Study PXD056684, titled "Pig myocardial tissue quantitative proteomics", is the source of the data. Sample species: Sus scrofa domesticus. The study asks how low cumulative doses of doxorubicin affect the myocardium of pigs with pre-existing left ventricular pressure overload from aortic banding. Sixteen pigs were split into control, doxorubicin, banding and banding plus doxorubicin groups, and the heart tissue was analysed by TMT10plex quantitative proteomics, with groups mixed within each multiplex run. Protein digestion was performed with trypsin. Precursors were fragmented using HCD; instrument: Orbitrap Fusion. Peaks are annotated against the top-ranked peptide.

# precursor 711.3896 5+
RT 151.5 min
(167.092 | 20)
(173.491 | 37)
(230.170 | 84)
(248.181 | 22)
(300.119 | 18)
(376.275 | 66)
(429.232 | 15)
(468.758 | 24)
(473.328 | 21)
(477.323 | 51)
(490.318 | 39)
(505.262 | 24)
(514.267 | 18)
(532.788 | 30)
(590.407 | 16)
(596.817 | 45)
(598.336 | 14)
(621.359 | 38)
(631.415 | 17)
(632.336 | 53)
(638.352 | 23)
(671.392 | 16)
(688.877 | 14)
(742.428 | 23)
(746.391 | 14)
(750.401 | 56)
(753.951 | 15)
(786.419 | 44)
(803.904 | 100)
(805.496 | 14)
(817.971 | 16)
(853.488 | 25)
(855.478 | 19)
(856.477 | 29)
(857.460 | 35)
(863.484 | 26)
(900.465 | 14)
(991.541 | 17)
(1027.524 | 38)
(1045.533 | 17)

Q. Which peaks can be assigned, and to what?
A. 376.275 y1 +K[TMT6plex], 477.323 y2 +T, 590.407 y3 +L, 805.496 y5 +NT, 631.415 y7^2+ +K[TMT6plex]V, 817.971 y10^2+ +EED, 853.488 y11^2+ +A, 671.392 b4, 742.428 b5 +A, 468.758 b6^2+ +H[Carbamidomethyl], 532.788 b7^2+ +Q, 596.817 b8^2+ +Q, 632.336 b9^2+ +A, 688.877 b10^2+ +L, 746.391 b11^2+ +D, 803.904 b12^2+ +D, 230.170 intact tag

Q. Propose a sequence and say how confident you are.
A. [TMT6plex]-ALQEAH[Carbamidomethyl]QQALDDLQAEEDK[TMT6plex]VNTLTK[TMT6plex] (0.90)

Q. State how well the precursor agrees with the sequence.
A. A theoretical m/z of 711.3881 puts the error at +2.1 ppm.

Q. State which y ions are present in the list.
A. y1, y2, y3, y5, y7, y10 and y11.

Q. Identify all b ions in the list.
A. b4, b5, b6, b7, b8, b9, b10, b11 and b12.

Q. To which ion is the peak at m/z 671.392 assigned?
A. Identity of m/z 671.392: b4 - the first 4 residues (ALQE), charge 1+.